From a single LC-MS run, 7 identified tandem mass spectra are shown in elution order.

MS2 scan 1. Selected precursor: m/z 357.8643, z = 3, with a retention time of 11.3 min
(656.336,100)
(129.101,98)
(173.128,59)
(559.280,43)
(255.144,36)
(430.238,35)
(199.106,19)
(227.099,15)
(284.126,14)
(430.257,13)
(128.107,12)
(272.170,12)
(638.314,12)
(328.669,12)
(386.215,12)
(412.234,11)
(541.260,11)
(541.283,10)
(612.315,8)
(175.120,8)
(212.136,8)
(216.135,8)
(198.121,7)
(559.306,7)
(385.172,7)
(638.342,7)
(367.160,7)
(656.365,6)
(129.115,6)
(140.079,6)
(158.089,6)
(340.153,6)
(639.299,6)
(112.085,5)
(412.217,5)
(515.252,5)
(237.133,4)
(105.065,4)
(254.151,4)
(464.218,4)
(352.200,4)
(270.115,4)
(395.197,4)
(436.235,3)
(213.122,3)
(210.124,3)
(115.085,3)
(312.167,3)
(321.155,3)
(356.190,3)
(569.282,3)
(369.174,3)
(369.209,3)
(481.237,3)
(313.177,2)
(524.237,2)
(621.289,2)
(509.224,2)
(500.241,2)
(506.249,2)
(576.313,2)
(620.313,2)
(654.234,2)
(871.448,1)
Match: SISKPEGTPR
Certainty: firm, 99%
Close rivals: -
Marked peaks: y6 at 656.336; a2 at 173.128; y5 at 559.280; y2-NH3 at 255.144; y4 at 430.238; internal-TP at 199.106; internal-PE at 227.099; y2 at 272.170; y6-H2O at 638.314; y6^2 at 328.669; y4-H2O at 412.234; y5-H2O at 541.283; y1 at 175.120; internal-SK at 216.135; internal-SK-H2O at 198.121; internal-PEGT at 385.172; y1-NH3 at 158.089; y6-NH3 at 639.299; Imm-R-NH3 at 112.085; internal-KPEG at 412.217; y8^2 at 436.235; y3-NH3 at 356.190; y8 at 871.448

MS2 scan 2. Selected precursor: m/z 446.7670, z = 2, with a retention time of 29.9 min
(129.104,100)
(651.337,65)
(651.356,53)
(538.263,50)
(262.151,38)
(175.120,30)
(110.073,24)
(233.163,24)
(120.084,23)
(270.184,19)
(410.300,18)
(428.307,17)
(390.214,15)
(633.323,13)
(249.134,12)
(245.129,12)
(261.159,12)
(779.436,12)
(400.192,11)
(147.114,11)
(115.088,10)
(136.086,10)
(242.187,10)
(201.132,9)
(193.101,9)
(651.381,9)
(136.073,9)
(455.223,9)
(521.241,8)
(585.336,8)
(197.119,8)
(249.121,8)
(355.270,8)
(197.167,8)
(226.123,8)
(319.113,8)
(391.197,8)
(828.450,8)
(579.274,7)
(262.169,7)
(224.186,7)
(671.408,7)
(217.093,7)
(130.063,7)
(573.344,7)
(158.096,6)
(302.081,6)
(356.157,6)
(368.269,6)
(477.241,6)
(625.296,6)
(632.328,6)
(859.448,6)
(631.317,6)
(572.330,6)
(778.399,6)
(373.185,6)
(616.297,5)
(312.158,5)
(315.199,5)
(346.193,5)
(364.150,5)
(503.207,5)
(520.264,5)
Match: LKLFESR
Certainty: firm, 99%
Close rivals: -
Marked peaks: y5 at 651.337; y4 at 538.263; y2 at 262.151; y1 at 175.120; y5-H2O at 633.323; y2-NH3 at 245.129; y6 at 779.436; b2 at 242.187; y4-NH3 at 521.241; b3 at 355.270; y3 at 391.197; y3-H2O at 373.185; internal-FES at 364.150

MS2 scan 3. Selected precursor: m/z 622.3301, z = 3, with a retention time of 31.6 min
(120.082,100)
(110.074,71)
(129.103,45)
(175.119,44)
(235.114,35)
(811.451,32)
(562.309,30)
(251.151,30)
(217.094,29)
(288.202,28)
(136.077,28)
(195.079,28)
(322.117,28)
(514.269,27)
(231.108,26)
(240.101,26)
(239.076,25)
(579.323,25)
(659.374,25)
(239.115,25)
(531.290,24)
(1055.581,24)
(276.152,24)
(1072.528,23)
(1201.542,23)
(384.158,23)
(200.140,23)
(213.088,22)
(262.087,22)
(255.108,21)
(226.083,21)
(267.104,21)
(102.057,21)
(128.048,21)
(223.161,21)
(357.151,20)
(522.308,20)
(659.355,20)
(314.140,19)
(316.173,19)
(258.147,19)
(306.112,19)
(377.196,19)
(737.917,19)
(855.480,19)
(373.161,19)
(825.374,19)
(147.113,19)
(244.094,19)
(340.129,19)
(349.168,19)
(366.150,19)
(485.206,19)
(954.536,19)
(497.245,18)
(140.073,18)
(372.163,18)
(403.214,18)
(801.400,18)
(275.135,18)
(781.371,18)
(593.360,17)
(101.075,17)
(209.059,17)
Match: ENFSTTLTVGRPHHLR
Certainty: good, 90%
Close rivals: -
Protein: Centrosomal protein of 72 kDa (Cep72, Q9D3R3)
Taxon: Mus musculus
Marked peaks: Imm-F at 120.082; Imm-H at 110.074; y1 at 175.119; y14^2 at 811.451; y2 at 288.202; y5 at 659.374; y9-NH3 at 1055.581; b2-H2O at 226.083; a1 at 102.057; internal-TVG at 258.147; y13^2 at 737.917; b2 at 244.094; y8-NH3 at 954.536

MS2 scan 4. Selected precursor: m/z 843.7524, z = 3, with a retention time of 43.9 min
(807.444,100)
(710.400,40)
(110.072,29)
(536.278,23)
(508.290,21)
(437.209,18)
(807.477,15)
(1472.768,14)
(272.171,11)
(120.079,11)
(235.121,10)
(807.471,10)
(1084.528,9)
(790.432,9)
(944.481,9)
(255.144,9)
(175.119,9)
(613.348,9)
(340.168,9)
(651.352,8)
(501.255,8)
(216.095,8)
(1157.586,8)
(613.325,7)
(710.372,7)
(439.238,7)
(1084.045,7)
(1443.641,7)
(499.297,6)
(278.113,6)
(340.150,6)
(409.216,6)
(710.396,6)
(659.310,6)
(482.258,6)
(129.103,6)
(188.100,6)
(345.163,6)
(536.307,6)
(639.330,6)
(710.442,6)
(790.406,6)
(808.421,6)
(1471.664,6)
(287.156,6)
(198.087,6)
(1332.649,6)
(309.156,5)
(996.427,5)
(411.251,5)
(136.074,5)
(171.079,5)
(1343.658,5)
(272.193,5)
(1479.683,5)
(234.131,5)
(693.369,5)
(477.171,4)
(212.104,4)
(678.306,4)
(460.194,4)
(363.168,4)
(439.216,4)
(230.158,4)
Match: NTFNYNFRPSSSGLHPPNQVPR
Certainty: good, 90%
Close rivals: -
Protein: Vinexin (Sorbs3, Q9R1Z8)
Taxon: Mus musculus
Marked peaks: y7 at 807.444; Imm-H at 110.072; y14 at 1472.768; y2 at 272.171; Imm-F at 120.079; internal-HP at 235.121; y7-NH3 at 790.432; y2-NH3 at 255.144; y1 at 175.119; y5 at 613.348; b2 at 216.095; y20^2 at 1157.586; y19^2 at 1084.045; y4 at 499.297; internal-NY at 278.113; y6 at 710.396; a2 at 188.100; b3-H2O at 345.163; b2-H2O at 198.087; internal-PPN at 309.156; Imm-Y at 136.074; y6-NH3 at 693.369; internal-PN at 212.104; b3 at 363.168

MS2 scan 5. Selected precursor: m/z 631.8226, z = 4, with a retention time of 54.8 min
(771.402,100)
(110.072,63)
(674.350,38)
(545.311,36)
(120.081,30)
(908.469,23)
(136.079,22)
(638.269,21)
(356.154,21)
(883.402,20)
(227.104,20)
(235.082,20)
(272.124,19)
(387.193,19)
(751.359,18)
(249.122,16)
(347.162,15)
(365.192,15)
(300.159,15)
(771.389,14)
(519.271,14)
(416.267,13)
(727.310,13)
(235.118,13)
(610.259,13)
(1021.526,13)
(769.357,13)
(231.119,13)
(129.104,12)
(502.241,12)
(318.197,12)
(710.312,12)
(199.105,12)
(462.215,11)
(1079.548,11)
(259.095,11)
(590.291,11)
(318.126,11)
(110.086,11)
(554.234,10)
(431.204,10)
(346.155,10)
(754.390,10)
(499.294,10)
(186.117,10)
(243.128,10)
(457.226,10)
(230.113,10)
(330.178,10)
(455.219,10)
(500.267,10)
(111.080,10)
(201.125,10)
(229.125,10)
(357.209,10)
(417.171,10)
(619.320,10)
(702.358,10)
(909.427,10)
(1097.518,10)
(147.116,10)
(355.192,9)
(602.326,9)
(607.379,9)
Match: EFQNHLNHVVDGLIHPEEVAAR
Certainty: good, 90%
Close rivals: -
Protein: Centriolin (Cntrl, A2AL36)
Taxon: Mus musculus
Marked peaks: y7 at 771.402; Imm-H at 110.072; y6 at 674.350; y5 at 545.311; Imm-F at 120.081; y8 at 908.469; b5-H2O at 638.269; b7 at 883.402; internal-VDG at 272.124; b6-H2O at 751.359; a2 at 249.122; internal-NHL at 365.192; internal-EVA at 300.159; y4 at 416.267; y9 at 1021.526; b6 at 769.357; internal-PEEV at 455.219

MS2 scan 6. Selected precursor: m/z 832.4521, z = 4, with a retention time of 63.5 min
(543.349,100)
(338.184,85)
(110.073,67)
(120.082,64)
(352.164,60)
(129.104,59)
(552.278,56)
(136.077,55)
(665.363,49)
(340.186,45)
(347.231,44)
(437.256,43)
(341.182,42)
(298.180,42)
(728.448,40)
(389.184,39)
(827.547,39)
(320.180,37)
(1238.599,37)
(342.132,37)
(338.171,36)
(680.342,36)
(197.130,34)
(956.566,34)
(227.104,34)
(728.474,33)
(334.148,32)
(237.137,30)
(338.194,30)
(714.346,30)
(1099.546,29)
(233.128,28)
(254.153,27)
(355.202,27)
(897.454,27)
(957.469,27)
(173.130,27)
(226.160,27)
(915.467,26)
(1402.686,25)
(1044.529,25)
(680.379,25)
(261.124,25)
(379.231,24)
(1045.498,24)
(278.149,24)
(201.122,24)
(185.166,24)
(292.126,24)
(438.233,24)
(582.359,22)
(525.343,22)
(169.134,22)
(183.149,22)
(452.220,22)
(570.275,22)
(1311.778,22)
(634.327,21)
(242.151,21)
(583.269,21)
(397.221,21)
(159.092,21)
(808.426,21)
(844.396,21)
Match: SIHVDIYSFPKDPEIQFSGPLEVGKPVTVK
Certainty: good, 90%
Close rivals: -
Marked peaks: y5 at 543.349; b3 at 338.184; Imm-H at 110.073; Imm-F at 120.082; internal-HVD at 352.164; b5 at 552.278; Imm-Y at 136.077; b6 at 665.363; internal-PEI at 340.186; y3 at 347.231; b4 at 437.256; internal-PKD at 341.182; internal-FSGP at 389.184; y8 at 827.547; internal-DPE at 342.132; y9 at 956.566; y7 at 728.474; b8-H2O at 897.454; a2 at 173.130; b8 at 915.467; b12 at 1402.686; b9-H2O at 1044.529; b2 at 201.122; internal-PKDP at 438.233; y5-H2O at 525.343

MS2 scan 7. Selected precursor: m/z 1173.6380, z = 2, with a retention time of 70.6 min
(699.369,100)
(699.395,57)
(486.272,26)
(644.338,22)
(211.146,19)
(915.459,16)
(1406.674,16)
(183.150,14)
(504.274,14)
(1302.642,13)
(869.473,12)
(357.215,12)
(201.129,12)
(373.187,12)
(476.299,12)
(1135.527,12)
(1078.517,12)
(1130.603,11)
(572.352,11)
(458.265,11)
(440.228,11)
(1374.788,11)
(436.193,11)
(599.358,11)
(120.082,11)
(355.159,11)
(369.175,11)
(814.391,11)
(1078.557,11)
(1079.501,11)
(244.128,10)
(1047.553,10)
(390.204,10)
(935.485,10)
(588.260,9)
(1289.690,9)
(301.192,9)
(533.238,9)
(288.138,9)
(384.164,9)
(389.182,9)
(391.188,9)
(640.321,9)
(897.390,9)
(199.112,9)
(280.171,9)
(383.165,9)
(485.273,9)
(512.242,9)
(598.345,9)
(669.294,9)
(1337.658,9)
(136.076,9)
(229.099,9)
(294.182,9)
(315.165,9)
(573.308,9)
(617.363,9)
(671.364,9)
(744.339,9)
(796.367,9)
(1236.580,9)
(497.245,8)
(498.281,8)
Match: TAAFLLPILSQIYTDGPGEALR
Certainty: good, 90%
Close rivals: -
Protein: Putative ATP-dependent RNA helicase Pl10 (D1Pas1, P16381)
Taxon: Mus musculus
Marked peaks: y7 at 699.369; b5-H2O at 486.272; y9 at 915.459; y13 at 1406.674; b5 at 504.274; y12-NH3 at 1302.642; b4-H2O at 373.187; y10 at 1078.517; b6-H2O at 599.358; Imm-F at 120.082; internal-PGEA at 355.159; y8 at 814.391; b3 at 244.128; b4 at 391.188; Imm-Y at 136.076; b6 at 617.363

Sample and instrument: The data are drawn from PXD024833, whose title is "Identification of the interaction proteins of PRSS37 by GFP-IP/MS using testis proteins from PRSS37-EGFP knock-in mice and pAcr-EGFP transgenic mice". In terms of species, the sample is from Mus musculus. The study seeks interaction partners of the testis serine protease PRSS37. GFP immunoprecipitations from testis lysates of PRSS37-EGFP knock-in heterozygous mice (three) were compared with those from pAcr-EGFP transgenic mice (three), which served as negative controls for nonspecific binding to anti-GFP beads. Testis lysates immunoprecipitated with anti-GFP mAb magnetic beads; SDS elution, TCA precipitation, reduction/alkylation, trypsin digestion; nanoLC C18 90 min gradient on TripleTOF 5600, IDA mode. Sample conditions: material: testis; genotype: pAcr-EGFP transgenic; extract: anti-GFP immunoprecipitation. The peptides result from digestion with trypsin. Note that the instrument was TripleTOF 5600.